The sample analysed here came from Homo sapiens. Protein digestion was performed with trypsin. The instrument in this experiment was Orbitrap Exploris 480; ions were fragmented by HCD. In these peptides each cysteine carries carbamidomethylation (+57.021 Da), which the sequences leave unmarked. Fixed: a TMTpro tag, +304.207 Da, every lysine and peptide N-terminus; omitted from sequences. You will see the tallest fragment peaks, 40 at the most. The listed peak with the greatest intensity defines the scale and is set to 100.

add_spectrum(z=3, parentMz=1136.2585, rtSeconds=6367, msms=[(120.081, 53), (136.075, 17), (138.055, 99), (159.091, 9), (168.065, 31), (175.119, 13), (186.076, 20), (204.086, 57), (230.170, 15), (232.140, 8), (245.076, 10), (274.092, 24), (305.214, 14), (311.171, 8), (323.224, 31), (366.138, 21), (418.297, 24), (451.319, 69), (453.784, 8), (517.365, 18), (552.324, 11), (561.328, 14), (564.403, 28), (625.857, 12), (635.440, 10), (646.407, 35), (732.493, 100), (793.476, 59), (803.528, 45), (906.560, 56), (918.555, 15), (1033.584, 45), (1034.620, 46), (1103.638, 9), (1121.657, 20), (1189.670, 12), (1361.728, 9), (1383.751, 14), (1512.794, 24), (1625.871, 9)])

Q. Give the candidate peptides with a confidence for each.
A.
- IVEFLQSFDEITAM[Oxidation]TGDGVN[Deamidated]DAPALK (0.99)

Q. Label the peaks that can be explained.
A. 120.081: imm. F, 245.076: internal DE, 305.214: cleaved tag, 418.297: b1+, 451.319: y1+, 517.365: b2+, 564.403: y2+, 635.440: y3+, 646.407: b3+, 732.493: y4+, 793.476: b4+, 803.528: y5+, 906.560: b5+, 918.555: y6+, 1033.584: y7+, 1034.620: b6+, 1103.638: b7-H2O+, 1121.657: b7+, 1189.670: y9+, 1361.728: y11+, 1383.751: b9+, 1512.794: b10+, 1625.871: b11+

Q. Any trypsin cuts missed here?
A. Count: 0.